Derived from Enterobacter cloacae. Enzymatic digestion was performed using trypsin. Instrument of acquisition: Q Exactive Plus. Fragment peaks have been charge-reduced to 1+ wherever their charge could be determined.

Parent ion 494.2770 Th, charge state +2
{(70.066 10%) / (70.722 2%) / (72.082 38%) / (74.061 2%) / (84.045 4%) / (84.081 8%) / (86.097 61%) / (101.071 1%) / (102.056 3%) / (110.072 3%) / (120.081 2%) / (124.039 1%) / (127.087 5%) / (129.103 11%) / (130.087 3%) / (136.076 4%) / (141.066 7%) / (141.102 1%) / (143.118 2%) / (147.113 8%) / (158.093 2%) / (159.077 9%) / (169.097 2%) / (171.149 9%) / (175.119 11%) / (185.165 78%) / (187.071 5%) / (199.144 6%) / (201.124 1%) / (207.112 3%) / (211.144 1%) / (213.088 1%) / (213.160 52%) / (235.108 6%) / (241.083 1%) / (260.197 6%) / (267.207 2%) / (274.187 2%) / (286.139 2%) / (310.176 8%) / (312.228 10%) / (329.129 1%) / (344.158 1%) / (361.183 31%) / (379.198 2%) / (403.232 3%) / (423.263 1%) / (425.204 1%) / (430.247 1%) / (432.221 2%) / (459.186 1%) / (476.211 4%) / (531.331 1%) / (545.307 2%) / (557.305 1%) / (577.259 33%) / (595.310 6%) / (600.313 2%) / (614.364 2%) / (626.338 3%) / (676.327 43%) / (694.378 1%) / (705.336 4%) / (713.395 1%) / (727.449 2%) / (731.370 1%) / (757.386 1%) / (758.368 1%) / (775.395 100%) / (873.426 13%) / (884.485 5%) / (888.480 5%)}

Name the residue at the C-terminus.
That is arginine (R).

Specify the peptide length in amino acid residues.
The peptide has 9 residues.

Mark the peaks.
775.395 y7; 185.165 a2; 86.097 imm L/I; 213.160 b2; 676.327 y6; 72.082 imm V; 577.259 y5; 361.183 y3; 175.119 y1; 312.228 b3; 171.149 internal VV-CO; 159.077 internal GE-CO; 199.144 internal VV; 187.071 internal GE; 888.480 y8; 476.211 y4; 84.045 imm E-H2O; 102.056 imm E; 158.093 y1-NH3; 74.061 imm T; 379.198 y7-H2O++; 201.124 internal VT; 344.158 y3-NH3; 459.186 y4-NH3; 757.386 y7-H2O; 758.368 y7-NH3

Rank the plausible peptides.
VIVVTDGER
Assignment confidence: 99%
Alternatives: none

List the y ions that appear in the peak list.
y1, y3, y4, y5, y6, y7 and y8.

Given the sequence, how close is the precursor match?
Compared with the calculated m/z (494.2771), the error amounts to -0.2 ppm.

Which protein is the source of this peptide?
NAD-dependent malic enzyme (maeA, A0AAW6S2V5), residues 149 to 157; number of other genes with the same peptide: 9.

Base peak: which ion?
The peak at m/z 775.395 is assigned to y7, which represents the last 7 residues (VVTDGER), charge 1+.